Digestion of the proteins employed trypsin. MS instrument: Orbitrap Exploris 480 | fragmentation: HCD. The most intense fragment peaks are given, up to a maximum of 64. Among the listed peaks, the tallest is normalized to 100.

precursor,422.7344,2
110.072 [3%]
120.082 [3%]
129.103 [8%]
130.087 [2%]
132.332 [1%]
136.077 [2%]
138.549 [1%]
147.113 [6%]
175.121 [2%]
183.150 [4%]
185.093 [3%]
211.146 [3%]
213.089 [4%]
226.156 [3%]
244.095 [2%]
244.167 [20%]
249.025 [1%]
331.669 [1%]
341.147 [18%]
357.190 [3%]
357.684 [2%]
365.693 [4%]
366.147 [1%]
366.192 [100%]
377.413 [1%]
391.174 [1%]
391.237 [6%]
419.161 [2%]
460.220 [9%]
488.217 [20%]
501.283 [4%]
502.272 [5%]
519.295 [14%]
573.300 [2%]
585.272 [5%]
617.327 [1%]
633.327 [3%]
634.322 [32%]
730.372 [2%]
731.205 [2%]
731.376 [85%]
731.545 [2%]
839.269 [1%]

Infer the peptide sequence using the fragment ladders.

The precursor appears at m/z 422.7344 with charge 2+; its neutral mass is 843.454 Da.

y series | from C-terminus | start H2O + H+ (19.018):
y1 147.113: +128.095 = K
y2 244.167: +97.054 = P
y3 391.237: +147.070 = F
y4 519.295: +128.058 = Q
y5 634.322: +115.027 = D
y6 731.376: +97.054 = P
From the last y ion up to MH+: 113.09 = L/I

With a calculated mass of 843.449 Da, IPDQFPK is the matched peptide. Caveat: nothing in these steps tells L from I.

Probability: 0.99
Identified fragments: [(120.082, "Imm-F"), (129.103, "y1-H2O"), (130.087, "y1-NH3"), (147.113, "y1"), (183.150, "a2"), (185.093, "int. PD-CO"), (211.146, "b2"), (213.089, "int. PD"), (226.156, "y2-H2O"), (244.095, "int. DQ"), (244.167, "y2"), (341.147, "int. PDQ"), (357.190, "y6-H2O²⁺"), (366.192, "y6²⁺"), (391.237, "y3"), (488.217, "int. PDQF"), (501.283, "y4-H2O"), (502.272, "y4-NH3"), (519.295, "y4"), (585.272, "int. PDQFP"), (634.322, "y5"), (731.376, "y6")]